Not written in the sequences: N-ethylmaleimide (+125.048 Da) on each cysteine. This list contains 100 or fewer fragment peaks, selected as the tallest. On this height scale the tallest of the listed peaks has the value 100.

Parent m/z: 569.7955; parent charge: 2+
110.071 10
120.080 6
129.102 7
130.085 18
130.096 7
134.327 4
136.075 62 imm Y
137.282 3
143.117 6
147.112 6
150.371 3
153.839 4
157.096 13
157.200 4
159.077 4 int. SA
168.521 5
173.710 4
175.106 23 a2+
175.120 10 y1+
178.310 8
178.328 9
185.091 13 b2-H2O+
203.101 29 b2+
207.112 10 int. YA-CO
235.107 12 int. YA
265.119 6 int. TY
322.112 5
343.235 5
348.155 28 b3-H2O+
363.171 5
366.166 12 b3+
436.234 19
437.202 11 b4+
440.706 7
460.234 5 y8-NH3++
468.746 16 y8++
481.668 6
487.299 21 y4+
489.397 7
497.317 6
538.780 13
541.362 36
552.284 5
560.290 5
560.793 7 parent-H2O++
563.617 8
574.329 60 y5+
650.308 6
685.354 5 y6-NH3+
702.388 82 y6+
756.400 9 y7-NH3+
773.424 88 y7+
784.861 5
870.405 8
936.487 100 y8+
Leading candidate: TTYAQSAQIR
How sure: secure
Intensity explained: 70%
Backbone bonds with an ion: 6 of 9
Stretches of unproven order: A7-I9

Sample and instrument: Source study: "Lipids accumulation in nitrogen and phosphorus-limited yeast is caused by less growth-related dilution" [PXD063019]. The study covers Yarrowia lipolytica and Rhodotorula toruloides. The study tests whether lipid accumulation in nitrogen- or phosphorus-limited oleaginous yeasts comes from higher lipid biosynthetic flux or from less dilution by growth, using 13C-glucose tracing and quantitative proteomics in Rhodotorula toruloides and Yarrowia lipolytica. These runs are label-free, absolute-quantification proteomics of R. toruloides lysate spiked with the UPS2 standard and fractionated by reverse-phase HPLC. Recorded for this sample: strain: IFO0880; material: cells; method: label-free data-dependent acquisition, Orbitrap Fusion Lumos. Digest: trypsin. For these spectra the fragmentation method was HCD.